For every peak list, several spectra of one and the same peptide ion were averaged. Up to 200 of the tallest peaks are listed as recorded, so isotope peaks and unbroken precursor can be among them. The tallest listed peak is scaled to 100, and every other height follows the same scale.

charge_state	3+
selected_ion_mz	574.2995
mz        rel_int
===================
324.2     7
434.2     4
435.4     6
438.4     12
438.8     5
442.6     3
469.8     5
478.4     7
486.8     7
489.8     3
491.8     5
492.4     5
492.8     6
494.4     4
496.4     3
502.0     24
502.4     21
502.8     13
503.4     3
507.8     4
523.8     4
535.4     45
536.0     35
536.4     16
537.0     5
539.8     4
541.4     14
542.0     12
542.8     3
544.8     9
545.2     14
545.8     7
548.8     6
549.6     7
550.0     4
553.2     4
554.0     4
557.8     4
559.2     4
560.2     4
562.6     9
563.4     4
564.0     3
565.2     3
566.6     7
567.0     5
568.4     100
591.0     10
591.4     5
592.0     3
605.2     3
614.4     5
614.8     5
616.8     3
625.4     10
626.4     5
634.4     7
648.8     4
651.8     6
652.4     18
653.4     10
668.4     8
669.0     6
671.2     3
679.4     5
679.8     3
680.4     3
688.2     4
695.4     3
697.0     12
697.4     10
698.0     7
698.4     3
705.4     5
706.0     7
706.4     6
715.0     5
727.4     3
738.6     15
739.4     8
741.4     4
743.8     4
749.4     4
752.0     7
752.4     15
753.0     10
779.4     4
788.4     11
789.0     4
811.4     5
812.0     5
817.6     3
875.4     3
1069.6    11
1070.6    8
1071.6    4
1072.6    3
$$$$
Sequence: VTQGHEPPHLMSLFK
Posterior probability: 0.99
Runners-up: none in contention
Mods: none | Chemical formula: C78H121N21O21S | Calculated monoisotopic mass: 1719.8767 Da | Explained intensity: 37% | Order not shown by the fragments: T2-Q3, H5-E6, S12-K15
Matched peaks:
  494.4 y4
  625.4 y5
  738.6 y6
  438.4 y7++
  1069.6 y9
  535.4 y9++
  668.4 y11++
  697.0 y12++
  541.4 y14+++
  652.4 b6
  749.4 b7
  591.0 y10-H2O++
  568.4 prec-H2O+++
  626.4 y5 M+1
  653.4 b6 M+1
  739.4 y6 M+1
  1070.6 y9 M+1

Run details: Organism(s): Danio rerio. For these spectra the fragmentation method was CID. Fragment tolerance: 0.5 m/z.